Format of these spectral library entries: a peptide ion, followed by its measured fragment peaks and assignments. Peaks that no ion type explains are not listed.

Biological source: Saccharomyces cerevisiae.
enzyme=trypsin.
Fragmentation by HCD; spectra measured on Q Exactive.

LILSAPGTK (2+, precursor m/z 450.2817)
70.0658 [6%] = imm. P
84.0812 [10%] = imm. K-NH3
86.0969 [100%] = imm. L/I
129.1021 [10%] = y1-H2O
130.0855 [2%] = y1-NH3
147.1123 [8%] = y1
199.1802 [46%] = a2
227.1750 [16%] = b2
228.1340 [3%] = y5-H2O++
256.1279 [2%] = int. SAP
402.2340 [20%] = y4
473.2716 [2%] = y5
560.3076 [10%] = y6
673.3875 [29%] = y7
Estimated probability: 0.99

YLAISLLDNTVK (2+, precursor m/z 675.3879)
129.1017 [13%] = y1-H2O
130.0856 [4%] = y1-NH3
136.0755 [90%] = imm. Y
147.1123 [13%] = y1
157.1332 [17%] = int. LA-CO
173.1278 [5%] = int. IS-CO
185.1281 [4%] = int. LA
188.1024 [26%] = int. NT-CO
198.0868 [16%] = int. NT-H2O
199.1802 [17%] = int. LL-CO
201.1232 [32%] = int. IS
216.0977 [46%] = int. NT
227.1749 [7%] = int. LL
229.1177 [11%] = int. LD
249.1595 [100%] = a2
277.1541 [68%] = b2
348.1917 [39%] = b3
461.2697 [12%] = b4
576.2979 [6%] = y5
689.3796 [16%] = y6
802.4585 [11%] = y7
889.4944 [61%] = b8
1002.5758 [24%] = y9
1073.6211 [48%] = y10
Estimated probability: 0.99